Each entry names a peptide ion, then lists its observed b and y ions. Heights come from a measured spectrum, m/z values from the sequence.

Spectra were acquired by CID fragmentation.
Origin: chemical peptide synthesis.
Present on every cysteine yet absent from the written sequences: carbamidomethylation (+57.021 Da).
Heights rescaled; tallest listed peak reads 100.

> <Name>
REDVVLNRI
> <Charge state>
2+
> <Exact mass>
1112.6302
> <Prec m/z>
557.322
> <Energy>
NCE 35
|mz|INTENSITY|assignment|
|:---|:---|:---|
|250.627|1|b4++|
|258.169|1|y4++|
|286.151|10|b2|
|288.203|2|y2|
|300.161|1|b5++|
|307.703|1|y5++|
|356.703|1|b6++|
|357.237|1|y6++|
|401.178|89|b3|
|402.246|16|y3|
|413.725|1|b7++|
|414.751|1|y7++|
|515.330|6|y4|
|599.315|30|b5|
|614.398|10|y5|
|712.399|24|b6|
|713.467|100|y6|
|826.442|17|b7|
|828.494|15|y7|
|957.536|10|y8|
|982.543|1|b8|

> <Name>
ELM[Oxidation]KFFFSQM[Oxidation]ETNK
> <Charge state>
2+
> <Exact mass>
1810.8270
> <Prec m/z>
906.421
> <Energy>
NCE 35
|mz|INTENSITY|assignment|
|:---|:---|:---|
|261.156|2|y2|
|362.203|12|y3|
|390.169|7|b3|
|427.190|1|y7++|
|480.238|1|b7++|
|491.246|11|y4|
|518.264|8|b4|
|574.258|7|y9++|
|638.281|22|y5|
|661.301|1|b10++|
|665.333|19|b5|
|711.840|12|y11++|
|766.340|22|y6|
|776.347|7|b12++|
|785.357|41|y12++|
|812.401|25|b6|
|853.372|87|y7|
|959.470|17|b7|
|1000.440|75|y8|
|1046.502|7|b8|
|1147.509|100|y9|
|1174.560|9|b9|
|1294.577|83|y10|
|1321.596|5|b10|
|1422.672|19|y11|
|1450.638|8|b11|
|1551.686|4|b12|
|1569.708|2|y12|
|1665.729|6|b13|
|1682.792|1|y13|

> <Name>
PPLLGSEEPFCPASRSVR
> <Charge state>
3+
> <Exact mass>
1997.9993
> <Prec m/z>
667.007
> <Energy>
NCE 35
|mz|INTENSITY|assignment|
|:---|:---|:---|
|195.113|1|b2|
|259.164|1|y4++|
|274.187|1|y2|
|302.680|1|y5++|
|308.197|5|b3|
|338.198|1|y6++|
|361.219|1|y3|
|386.725|2|y7++|
|421.281|7|b4|
|466.740|1|y8++|
|478.302|2|b5|
|517.320|1|y4|
|540.274|1|y9++|
|565.334|1|b6|
|588.801|62|y10++|
|604.353|1|y5|
|653.322|19|y11++|
|675.390|1|y6|
|694.377|3|b7|
|717.843|10|y12++|
|761.359|18|y13++|
|772.442|4|y7|
|789.870|62|y14++|
|819.901|1|b15++|
|823.420|15|b8|
|846.412|100|y15++|
|863.417|2|b16++|
|902.954|43|y16++|
|912.951|7|b17++|
|920.472|1|b9|
|932.473|1|y8|
|1067.541|3|b10|
|1079.542|1|y9|
|1176.594|1|y10|
|1227.571|1|b11|
|1305.637|1|y11|
|1395.661|1|b13|
|1482.693|1|b14|
|1521.711|1|y13|

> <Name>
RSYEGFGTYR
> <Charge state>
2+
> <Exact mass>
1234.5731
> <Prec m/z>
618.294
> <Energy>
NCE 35
|mz|INTENSITY|assignment|
|:---|:---|:---|
|175.119|5|y1|
|244.140|4|b2|
|297.138|1|b5++|
|322.164|4|y5++|
|338.182|6|y2|
|399.182|1|b7++|
|407.204|7|b3|
|415.196|1|y7++|
|439.230|2|y3|
|449.706|1|b8++|
|496.251|32|y4|
|496.727|32|y8++|
|531.238|2|b9++|
|536.246|66|b4|
|540.243|3|y9++|
|593.268|14|b5|
|643.320|5|y5|
|700.341|100|y6|
|740.336|24|b6|
|797.358|18|b7|
|829.384|13|y7|
|898.405|38|b8|
|992.447|28|y8|
|1061.469|45|b9|
|1079.479|60|y9|

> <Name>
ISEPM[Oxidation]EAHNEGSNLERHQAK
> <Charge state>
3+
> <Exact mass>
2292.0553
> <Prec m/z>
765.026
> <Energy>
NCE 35
|mz|INTENSITY|assignment|
|:---|:---|:---|
|242.137|2|y4++|
|320.188|1|y5++|
|330.166|1|b3|
|346.208|2|y3|
|441.251|1|y7++|
|456.200|1|b8++|
|483.267|3|y4|
|498.273|1|y8++|
|513.221|2|b9++|
|570.299|8|y10++|
|574.254|3|b5|
|577.743|5|b10++|
|606.253|5|b11++|
|634.821|7|y11++|
|639.369|2|y5|
|649.770|20|b12++|
|703.297|11|b6|
|706.791|9|b13++|
|774.334|1|b7|
|795.890|11|y14++|
|827.854|5|b15++|
|881.495|2|y7|
|905.905|2|b16++|
|911.393|2|b8|
|933.929|7|y16++|
|974.434|5|b17++|
|982.456|100|y17++|
|995.538|2|y8|
|1025.436|1|b9|
|1038.464|12|b18++|
|1046.977|9|y18++|
|1082.570|5|y9|
|1090.493|12|y19++|
|1139.592|1|y10|
|1154.478|1|b10|
|1268.634|1|y11|
|1382.677|2|y12|
|1654.701|2|b15|

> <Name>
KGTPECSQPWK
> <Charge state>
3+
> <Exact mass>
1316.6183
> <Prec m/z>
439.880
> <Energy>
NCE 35
|mz|INTENSITY|assignment|
|:---|:---|:---|
|144.089|1|b3++|
|147.113|9|y1|
|167.100|1|y2++|
|186.124|3|b2|
|192.616|1|b4++|
|215.626|7|y3++|
|257.137|12|b5++|
|279.655|1|y4++|
|287.171|9|b3|
|323.171|6|y5++|
|333.192|2|y2|
|337.152|16|b6++|
|380.668|7|b7++|
|384.224|3|b4|
|403.187|14|y6++|
|430.245|100|y3|
|493.224|3|b9++|
|513.267|13|b5|
|516.234|7|y8++|
|558.303|13|y4|
|566.758|2|y9++|
|586.264|28|b10++|
|595.269|1|y10++|
|645.336|22|y5|
|673.297|7|b6|
|760.329|2|b7|
|805.366|6|y6|
|888.388|5|b8|

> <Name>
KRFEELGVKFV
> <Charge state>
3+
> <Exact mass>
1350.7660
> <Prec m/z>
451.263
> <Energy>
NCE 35
|mz|INTENSITY|assignment|
|:---|:---|:---|
|143.105|1|b2++|
|197.128|3|y3++|
|216.640|1|b3++|
|265.155|18|y2|
|275.173|4|y5++|
|281.161|6|b4++|
|285.203|10|b2|
|331.715|22|y6++|
|345.682|10|b5++|
|393.250|77|y3|
|396.237|3|y7++|
|402.224|53|b6++|
|430.735|21|b7++|
|432.272|28|b3|
|480.269|9|b8++|
|492.318|14|y4|
|534.292|5|y9++|
|544.317|41|b9++|
|549.340|100|y5|
|561.314|17|b4|
|612.343|14|y10++|
|617.851|97|b10++|
|662.424|16|y6|
|690.357|17|b5|
|791.466|2|y7|
|803.441|6|b6|
|860.462|1|b7|
|959.531|10|b8|
|1087.626|1|b9|

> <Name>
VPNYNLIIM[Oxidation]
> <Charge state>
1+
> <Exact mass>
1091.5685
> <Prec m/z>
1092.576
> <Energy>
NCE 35
|mz|INTENSITY|assignment|
|:---|:---|:---|
|311.171|1|b3|
|392.221|6|y3|
|474.235|5|b4|
|505.305|8|y4|
|588.278|12|b5|
|619.348|5|y5|
|701.362|45|b6|
|782.412|5|y6|
|814.446|98|b7|
|896.455|5|y7|
|927.530|100|b8|
|993.507|10|y8|